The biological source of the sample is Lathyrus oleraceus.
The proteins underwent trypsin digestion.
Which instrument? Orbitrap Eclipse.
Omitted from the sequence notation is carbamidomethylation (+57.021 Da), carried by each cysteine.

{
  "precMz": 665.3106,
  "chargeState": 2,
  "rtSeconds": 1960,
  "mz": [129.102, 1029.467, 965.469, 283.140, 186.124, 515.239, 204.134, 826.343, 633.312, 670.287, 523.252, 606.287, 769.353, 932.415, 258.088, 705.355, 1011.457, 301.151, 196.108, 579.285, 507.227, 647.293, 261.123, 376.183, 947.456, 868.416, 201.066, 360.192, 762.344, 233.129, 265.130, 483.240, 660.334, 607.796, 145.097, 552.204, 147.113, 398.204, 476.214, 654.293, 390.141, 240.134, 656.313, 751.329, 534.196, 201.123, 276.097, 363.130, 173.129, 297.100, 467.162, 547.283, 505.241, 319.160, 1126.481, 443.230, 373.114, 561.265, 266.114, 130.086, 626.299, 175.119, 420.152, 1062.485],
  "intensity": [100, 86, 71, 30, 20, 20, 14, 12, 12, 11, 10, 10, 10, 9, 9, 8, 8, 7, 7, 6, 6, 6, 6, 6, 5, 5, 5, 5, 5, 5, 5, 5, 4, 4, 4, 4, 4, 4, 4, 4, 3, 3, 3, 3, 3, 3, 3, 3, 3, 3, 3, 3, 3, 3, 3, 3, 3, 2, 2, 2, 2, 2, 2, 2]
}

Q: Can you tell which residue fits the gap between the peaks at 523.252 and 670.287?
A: The gap is 147.035, which matches methionine (M) with oxidation, residue mass 147.035.

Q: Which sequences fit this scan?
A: DGKPYVM[Oxidation]FGDGK, probability 99%

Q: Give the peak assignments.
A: 129.10 -> y1-H2O; 1029.47 -> y9; 965.47 -> y9-CH4SO; 283.14 -> b3-H2O; 186.12 -> y2-H2O; 515.24 -> y9++; 204.13 -> y2; 633.31 -> prec-CH4SO++; 670.29 -> y6; 523.25 -> y5; 606.29 -> y6-CH4SO; 769.35 -> y7; 932.42 -> y8; 705.36 -> y7-CH4SO; 1011.46 -> b9; 301.15 -> b3; 579.29 -> y10++; 507.23 -> int PYVM[Oxidation]; 261.12 -> int PY; 376.18 -> y4; 947.46 -> b9-CH4SO; 868.42 -> y8-CH4SO; 360.19 -> int PYV; 233.13 -> int PY-CO; 483.24 -> y9-CH4SO++; 660.33 -> b6; 607.80 -> y11++; 147.11 -> y1; 398.20 -> b4; 654.29 -> int PYVM[Oxidation]F; 656.31 -> prec-H2O++; 467.16 -> int M[Oxidation]FGD; 547.28 -> y10-CH4SO++; 505.24 -> y5-H2O; 319.16 -> y3; 1126.48 -> b10; 561.27 -> b5; 130.09 -> y1-NH3; 1062.49 -> b10-CH4SO

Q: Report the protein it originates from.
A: Divinyl chlorophyllide a 8-vinyl-reductase, chloroplastic (KIW84_015046, A0A9D5H074, Pisum sativum), residues 308 to 319.

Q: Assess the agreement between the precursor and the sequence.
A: Taking 665.3108 as the calculated m/z, the error equals -0.3 ppm.

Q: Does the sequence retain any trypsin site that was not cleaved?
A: No, none.

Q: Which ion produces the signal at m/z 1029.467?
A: It is y9 at m/z 1029.467: the last 9 residues (PYVMFGDGK), charge 1+.